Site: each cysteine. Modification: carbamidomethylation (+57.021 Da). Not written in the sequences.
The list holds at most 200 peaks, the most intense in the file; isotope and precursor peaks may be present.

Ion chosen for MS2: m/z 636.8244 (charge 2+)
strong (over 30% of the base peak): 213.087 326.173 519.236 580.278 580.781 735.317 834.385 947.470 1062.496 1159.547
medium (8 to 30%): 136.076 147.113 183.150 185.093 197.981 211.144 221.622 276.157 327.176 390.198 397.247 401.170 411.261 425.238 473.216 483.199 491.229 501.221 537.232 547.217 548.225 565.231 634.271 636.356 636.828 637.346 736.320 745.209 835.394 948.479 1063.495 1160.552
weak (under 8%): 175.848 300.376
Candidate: IPDLVTDENEK
Estimated confidence: 0.99
Lower-ranked matches: none
Modifications: none
Elemental formula: C54H89N13O22
Theoretical neutral mass: 1271.6245 Da
Precursor error: +7.6 ppm
Matched intensity: 77%
Observed mass: 1271.634 Da
Peak labels: 147.113 is y1, 276.157 is y2, 390.198 is y3, 519.236 is y4, 634.271 is y5, 735.317 is y6, 834.385 is y7, 947.470 is y8, 1062.496 is y9, 1159.547 is y10, 580.278 is y10^2, 211.144 is b2, 326.173 is b3, 183.150 is a2, 185.093 is internal-PD-28, 213.087 is internal-PD, 425.238 is internal-PDLV, 327.176 is b3+i, 580.781 is y10^2+i, 736.320 is y6+i, 835.394 is y7+i, 948.479 is y8+i, 1063.495 is y9+i, 1160.552 is y10+i

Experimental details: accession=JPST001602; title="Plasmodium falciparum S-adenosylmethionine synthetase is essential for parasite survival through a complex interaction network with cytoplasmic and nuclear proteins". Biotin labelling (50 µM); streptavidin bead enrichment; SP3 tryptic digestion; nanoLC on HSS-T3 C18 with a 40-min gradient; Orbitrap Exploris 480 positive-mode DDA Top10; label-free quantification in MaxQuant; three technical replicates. Experimental condition: organism: Plasmodium falciparum; strain: NF54; extract: streptavidin pull-down of biotinylated proteins; method: nanoLC-MS/MS Orbitrap Exploris 480 DDA positive mode. For digestion, trypsin was used. Fragmentation by HCD.